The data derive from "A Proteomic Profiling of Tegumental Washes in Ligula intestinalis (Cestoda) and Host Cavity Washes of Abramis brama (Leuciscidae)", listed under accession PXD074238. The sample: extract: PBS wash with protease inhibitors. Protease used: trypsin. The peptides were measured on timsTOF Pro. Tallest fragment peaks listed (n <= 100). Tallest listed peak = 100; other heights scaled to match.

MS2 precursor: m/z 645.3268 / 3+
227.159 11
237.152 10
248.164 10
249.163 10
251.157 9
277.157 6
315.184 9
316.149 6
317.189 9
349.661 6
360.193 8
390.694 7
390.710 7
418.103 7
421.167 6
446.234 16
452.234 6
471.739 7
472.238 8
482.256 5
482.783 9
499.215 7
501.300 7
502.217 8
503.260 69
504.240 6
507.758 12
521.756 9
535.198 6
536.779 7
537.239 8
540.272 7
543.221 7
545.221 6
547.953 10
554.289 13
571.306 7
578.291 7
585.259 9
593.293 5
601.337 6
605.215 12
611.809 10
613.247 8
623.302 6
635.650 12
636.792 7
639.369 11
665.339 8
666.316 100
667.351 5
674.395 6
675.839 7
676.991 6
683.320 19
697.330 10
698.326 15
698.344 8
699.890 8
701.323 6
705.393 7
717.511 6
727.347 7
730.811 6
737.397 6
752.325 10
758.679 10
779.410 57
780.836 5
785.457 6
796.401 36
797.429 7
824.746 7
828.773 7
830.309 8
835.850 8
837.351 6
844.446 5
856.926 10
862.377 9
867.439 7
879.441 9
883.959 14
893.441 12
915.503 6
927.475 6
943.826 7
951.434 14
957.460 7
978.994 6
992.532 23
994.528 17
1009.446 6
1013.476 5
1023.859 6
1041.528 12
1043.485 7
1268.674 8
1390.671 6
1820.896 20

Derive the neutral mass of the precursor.
Multiplying (m/z − 1.00728) by 3 gives a neutral mass of 1932.959 Da.

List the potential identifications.
LADM(+15.99)LHVPVYLYGEAAR, probability 0.99

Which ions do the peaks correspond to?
[(317.189, "y(3) +AAR"), (446.234, "y(4) +E"), (503.260, "y(5) +G"), (666.316, "y(6) +Y"), (779.410, "y(7) +L"), (471.739, "y(8)²⁺ +Y"), (1041.528, "y(9) +V"), (1820.896, "y(16)"), (697.330, "b(6)"), (796.401, "b(7) +V"), (893.441, "b(8) +P"), (992.532, "b(9) +V"), (578.291, "b(10)²⁺ +Y"), (1268.674, "b(11) +L"), (360.193, "internal-PVY"), (421.167, "internal-YGEA"), (472.238, "y(8)²⁺ isotope")]

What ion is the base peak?
That peak, m/z 666.316, is y(6): the last 6 residues (YGEAAR), charge 1+.

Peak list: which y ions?
y3, y4, y5, y6, y7, y8, y9 and y16.

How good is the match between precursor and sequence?
Theoretical m/z 645.3329; mass error -9.4 ppm.

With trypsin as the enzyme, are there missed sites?
Zero missed sites.